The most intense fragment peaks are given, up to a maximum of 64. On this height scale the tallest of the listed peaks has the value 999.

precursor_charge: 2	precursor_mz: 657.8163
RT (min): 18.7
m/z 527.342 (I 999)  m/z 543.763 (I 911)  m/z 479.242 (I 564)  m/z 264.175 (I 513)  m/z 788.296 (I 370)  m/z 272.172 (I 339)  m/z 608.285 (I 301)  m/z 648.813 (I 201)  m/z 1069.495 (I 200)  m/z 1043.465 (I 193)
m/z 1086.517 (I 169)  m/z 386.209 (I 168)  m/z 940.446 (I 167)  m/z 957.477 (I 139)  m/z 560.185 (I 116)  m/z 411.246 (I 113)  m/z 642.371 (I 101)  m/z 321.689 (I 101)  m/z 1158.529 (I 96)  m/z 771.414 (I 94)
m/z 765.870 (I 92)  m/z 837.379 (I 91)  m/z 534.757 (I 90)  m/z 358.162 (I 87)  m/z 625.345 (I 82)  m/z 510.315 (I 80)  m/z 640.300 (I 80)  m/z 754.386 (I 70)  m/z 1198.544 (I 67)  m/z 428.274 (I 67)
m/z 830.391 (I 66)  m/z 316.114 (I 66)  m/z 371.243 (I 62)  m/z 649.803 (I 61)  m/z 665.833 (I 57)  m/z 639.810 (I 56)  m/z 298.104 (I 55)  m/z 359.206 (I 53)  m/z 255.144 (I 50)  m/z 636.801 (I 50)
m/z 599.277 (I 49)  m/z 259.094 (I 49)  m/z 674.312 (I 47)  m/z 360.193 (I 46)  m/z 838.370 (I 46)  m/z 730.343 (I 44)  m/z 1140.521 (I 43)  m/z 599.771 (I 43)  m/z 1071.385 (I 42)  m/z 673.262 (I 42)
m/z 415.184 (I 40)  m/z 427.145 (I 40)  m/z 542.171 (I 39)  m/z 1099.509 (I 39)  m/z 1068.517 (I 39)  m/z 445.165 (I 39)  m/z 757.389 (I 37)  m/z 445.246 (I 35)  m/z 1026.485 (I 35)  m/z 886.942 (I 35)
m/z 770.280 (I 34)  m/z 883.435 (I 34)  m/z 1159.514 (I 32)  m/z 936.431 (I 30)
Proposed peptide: VEEGEEDVRPR - 99%
Modified residues: none
Formula: C53H87N17O22
Intensity explained: 75%
Bonds covered: 10 of 10
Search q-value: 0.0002
Protein: Pyruvate dehydrogenase E1 component subunit alpha (pdhA, Q1D8Y8)
Location: 337-347
Taxon: Myxococcus xanthus
Neutral mass: 1313.618 Da
Annotated peaks: 272.172 y2, 428.274 y3, 527.342 y4, 642.371 y5, 321.689 y5(2+), 771.414 y6, 386.209 y6(2+), 957.477 y8, 479.242 y8(2+), 1086.517 y9, 543.763 y9(2+), 608.285 y10(2+), 358.162 b3, 415.184 b4, 788.296 b7, 1043.465 b9, 1140.521 b10, 255.144 y2-NH3, 411.246 y3-NH3, 510.315 y4-NH3, 625.345 y5-NH3, 754.386 y6-NH3, 883.435 y7-NH3, 940.446 y8-NH3, 1068.517 y9-H2O, 1069.495 y9-NH3, 534.757 y9-H2O(2+), 1198.544 y10-NH3, 599.277 y10-H2O(2+), 599.771 y10-NH3(2+), 770.280 b7-H2O, 648.813 precursor-H2O(2+), 259.094 internal EE, 298.104 internal EEG-H2O, 316.114 internal EEG

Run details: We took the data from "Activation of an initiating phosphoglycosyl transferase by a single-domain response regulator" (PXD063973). The biological material was derived from Myxococcus xanthus DK 1622. The proteins underwent trypsin digestion. The spectra come from Orbitrap Exploris 480, and fragmentation was by HCD.